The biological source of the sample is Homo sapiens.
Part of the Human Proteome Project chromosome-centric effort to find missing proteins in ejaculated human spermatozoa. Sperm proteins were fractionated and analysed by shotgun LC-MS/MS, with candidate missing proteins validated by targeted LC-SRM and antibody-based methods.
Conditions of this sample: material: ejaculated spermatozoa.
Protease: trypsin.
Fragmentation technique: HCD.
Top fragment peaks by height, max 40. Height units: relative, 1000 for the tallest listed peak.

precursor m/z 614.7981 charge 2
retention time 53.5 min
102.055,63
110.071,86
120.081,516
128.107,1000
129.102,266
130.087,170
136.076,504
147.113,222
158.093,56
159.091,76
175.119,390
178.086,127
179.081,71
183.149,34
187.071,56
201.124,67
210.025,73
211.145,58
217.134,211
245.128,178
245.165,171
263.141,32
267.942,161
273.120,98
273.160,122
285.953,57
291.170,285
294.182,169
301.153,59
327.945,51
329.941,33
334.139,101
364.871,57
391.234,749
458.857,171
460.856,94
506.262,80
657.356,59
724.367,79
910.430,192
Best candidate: (ac)-LYGEFADPFK
Estimated confidence: 0.99
Next best: none close
Mods: acetylation on the N-terminus; Calculated monoisotopic mass: 1227.5812 Da; Precursor error: +0.4 ppm; Intensity explained: 70%; Neutral mass: 1227.582 Da; Order not fixed by the main ion series: L1-Y2, G3-E4, F5-A6
Annotated peaks: y1 (147.113); y2 (294.182); y3 (391.234); y4 (506.262); y6 (724.367); y8 (910.430); y1-H2O (129.102); y1-NH3 (130.087); b2-H2O (301.153); a1 (128.107); a2 (291.170); internal GE (187.071); internal PF-CO (217.134); internal PF (245.128); internal GEF (334.139); imm. E (102.055); imm. F (120.081); imm. Y (136.076)